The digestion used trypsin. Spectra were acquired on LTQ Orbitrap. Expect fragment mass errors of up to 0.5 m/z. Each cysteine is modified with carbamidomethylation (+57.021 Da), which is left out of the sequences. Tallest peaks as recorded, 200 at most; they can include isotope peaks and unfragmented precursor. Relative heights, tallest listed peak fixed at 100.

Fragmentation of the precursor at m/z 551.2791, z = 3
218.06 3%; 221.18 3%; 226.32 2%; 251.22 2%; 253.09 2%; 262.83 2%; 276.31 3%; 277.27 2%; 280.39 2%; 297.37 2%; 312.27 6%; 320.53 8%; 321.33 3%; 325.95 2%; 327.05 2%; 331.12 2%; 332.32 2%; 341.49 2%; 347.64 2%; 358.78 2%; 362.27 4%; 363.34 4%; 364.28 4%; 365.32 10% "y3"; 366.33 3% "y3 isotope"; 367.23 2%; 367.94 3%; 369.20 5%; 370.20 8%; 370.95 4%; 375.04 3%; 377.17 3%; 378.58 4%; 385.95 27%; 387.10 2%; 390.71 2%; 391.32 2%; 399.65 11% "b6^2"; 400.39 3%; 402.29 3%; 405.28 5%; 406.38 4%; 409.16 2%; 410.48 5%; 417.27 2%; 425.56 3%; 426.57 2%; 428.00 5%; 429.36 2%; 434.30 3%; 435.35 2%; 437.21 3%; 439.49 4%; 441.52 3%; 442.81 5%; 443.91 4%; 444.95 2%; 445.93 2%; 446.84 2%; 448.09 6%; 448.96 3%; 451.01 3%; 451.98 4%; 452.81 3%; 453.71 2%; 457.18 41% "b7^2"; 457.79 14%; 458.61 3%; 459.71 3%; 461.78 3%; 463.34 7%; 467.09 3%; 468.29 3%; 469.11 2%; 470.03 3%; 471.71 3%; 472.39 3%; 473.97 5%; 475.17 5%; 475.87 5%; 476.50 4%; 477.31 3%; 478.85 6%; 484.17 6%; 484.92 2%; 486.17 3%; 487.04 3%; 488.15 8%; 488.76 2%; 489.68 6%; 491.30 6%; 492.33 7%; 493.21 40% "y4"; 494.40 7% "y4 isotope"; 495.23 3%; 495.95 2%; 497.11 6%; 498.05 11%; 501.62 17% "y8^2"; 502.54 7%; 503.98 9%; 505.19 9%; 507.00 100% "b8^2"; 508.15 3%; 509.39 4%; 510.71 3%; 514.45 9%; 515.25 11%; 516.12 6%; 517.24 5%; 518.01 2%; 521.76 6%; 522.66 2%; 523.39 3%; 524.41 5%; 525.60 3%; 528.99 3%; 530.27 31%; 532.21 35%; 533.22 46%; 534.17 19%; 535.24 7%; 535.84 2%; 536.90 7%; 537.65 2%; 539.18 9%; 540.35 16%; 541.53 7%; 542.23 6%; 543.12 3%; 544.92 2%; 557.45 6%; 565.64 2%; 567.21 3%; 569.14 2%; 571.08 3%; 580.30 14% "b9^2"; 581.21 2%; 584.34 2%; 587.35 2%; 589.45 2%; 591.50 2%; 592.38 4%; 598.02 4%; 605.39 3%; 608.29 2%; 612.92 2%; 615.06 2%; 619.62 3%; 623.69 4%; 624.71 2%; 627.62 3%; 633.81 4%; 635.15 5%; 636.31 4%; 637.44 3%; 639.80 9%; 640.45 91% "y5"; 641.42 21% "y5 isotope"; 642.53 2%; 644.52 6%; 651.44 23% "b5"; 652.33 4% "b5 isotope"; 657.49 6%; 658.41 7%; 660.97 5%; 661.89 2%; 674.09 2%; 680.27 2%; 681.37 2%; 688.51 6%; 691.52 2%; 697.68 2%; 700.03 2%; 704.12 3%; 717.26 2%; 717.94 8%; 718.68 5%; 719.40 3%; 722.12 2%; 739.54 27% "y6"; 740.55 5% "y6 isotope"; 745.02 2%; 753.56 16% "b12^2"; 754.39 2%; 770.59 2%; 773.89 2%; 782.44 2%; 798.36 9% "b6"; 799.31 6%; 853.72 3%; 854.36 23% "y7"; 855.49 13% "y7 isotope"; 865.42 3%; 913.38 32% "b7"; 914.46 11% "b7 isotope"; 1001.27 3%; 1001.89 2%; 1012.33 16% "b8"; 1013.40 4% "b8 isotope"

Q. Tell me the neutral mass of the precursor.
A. 1650.815 Da, where the mass equals 3 times (m/z − 1.00728).

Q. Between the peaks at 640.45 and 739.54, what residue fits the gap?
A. With a residue mass of 99.07, valine (V) matches the gap of 99.09.

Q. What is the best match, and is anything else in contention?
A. M(+15.99)EKFVFDVFQFAK (confidence 99%)